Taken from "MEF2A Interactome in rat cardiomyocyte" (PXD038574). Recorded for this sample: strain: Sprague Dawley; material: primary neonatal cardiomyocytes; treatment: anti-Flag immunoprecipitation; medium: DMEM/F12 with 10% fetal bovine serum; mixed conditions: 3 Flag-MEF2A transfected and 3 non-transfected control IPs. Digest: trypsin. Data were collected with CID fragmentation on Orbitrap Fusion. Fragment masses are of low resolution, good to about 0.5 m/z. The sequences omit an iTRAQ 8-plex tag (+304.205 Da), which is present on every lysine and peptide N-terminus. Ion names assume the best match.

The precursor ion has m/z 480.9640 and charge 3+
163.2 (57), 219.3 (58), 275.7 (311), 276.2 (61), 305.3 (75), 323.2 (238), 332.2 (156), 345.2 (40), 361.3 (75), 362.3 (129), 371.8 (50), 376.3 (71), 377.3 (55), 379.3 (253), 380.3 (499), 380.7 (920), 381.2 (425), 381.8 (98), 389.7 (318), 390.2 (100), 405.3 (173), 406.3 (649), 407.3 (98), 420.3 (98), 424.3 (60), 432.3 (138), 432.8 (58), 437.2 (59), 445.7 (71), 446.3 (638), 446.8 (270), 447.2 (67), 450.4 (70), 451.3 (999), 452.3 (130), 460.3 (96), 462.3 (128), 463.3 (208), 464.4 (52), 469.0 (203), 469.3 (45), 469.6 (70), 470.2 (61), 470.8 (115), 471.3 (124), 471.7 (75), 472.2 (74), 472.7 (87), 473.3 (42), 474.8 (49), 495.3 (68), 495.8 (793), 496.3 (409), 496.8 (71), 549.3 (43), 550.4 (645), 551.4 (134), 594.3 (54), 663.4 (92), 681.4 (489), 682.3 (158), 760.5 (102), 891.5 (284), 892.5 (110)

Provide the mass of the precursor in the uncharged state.
Taking the proton mass 1.00728 off the m/z and then multiplying by 3 gives 1439.870 Da.

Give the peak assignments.
y2++ 275.7
b4-H2O++ or y3++ 332.2
y4++ 380.7
b5++ 389.7
b1+ 406.3
b1+ isotope 407.3
y5++ 424.3
b6-H2O++ 437.2
b6++ 446.3
y1+ 451.3
y1+ isotope 452.3
y6++ 474.8
b7++ 495.8
y2+ 550.4
y2+ isotope 551.4
b3+ 594.3
y3+ or b4-H2O+ 663.4
b4+ 681.4
b4+ isotope 682.3
y4+ 760.5
b6+ 891.5
b6+ isotope 892.5

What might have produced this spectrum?
* TSTSPIVK (almost certain, 99%)